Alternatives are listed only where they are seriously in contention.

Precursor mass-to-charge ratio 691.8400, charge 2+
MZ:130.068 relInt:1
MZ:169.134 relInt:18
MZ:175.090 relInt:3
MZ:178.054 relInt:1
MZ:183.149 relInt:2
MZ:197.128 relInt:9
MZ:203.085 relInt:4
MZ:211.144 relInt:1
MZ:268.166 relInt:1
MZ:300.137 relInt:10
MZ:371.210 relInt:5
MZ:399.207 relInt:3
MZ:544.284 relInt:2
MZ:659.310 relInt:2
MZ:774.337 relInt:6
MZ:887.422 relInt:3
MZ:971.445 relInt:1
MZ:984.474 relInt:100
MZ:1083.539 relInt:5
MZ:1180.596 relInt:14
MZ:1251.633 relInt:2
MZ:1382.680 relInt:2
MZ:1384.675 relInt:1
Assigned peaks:
  544.28 y(5)
  659.31 y(6)
  774.34 y(7)
  887.42 y(8)
  984.47 y(9)
  1083.54 y(10)
  1180.60 y(11)
  1251.63 y(12)
  203.09 b(2)
  300.14 b(3)
  399.21 b(4)
  175.09 a(2)
  371.21 a(4)
  1382.68 prec
  169.13 PV-28 internal
  183.15 PL-28 internal
  197.13 PV internal
  211.14 PL internal
  268.17 APV internal
Peptide candidates:
* MAPVPLDDSNRPA (0.99)
Monoisotopic mass: 1381.6660 Da
Precursor mass error: -0.4 ppm
Bond coverage: 8 of 12
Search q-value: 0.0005
Measured neutral mass: 1381.665 Da
Termini: one end was not made by the enzyme
Order not shown by the fragments: S9-A13

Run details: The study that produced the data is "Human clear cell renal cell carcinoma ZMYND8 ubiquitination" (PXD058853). The specimen is from Homo sapiens. The sample: strain: HEK293T; material: cell lysate immunoprecipitate; genotype: overexpression of tagged ZMYND8, ubiquitin and SPOP. Protease used: trypsin. For these measurements the instrument was LTQ Orbitrap Elite. Note that fragments of known charge are reported as if singly charged.